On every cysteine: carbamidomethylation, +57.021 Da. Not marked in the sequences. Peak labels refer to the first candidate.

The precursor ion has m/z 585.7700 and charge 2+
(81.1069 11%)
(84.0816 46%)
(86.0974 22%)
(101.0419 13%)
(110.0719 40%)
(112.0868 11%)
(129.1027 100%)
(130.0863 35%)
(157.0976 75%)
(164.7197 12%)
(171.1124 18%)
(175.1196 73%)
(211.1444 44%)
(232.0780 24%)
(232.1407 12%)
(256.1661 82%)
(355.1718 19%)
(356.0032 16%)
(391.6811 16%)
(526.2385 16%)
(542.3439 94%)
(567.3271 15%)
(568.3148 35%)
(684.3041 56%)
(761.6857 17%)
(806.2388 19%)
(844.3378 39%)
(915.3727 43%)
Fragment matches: 355.1718 = y3; 526.2385 = y5; 684.3041 = y7; 844.3378 = y8; 915.3727 = y9; 157.0976 = b2; 256.1661 = b3; 129.1027 = a2; 171.1124 = internal VA; 110.0719 = immonium H
Possible sequences:
  GVVACSAGNHAQ (99%)
Termini: one end was not made by the enzyme; Order not fixed by the main ion series: G1-V2, S6-A7, G8-N9, H10-Q12

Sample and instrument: Species of origin: Enterobacter cloacae. Sample conditions: strain: ATCC 23355; material: cell lysate; extract: streptavidin enrichment of click-labelled proteins. Proteolysis: trypsin. The instrument was Q Exactive Plus. Fragment m/z values are singly charged equivalents where a charge could be assigned, and as recorded otherwise.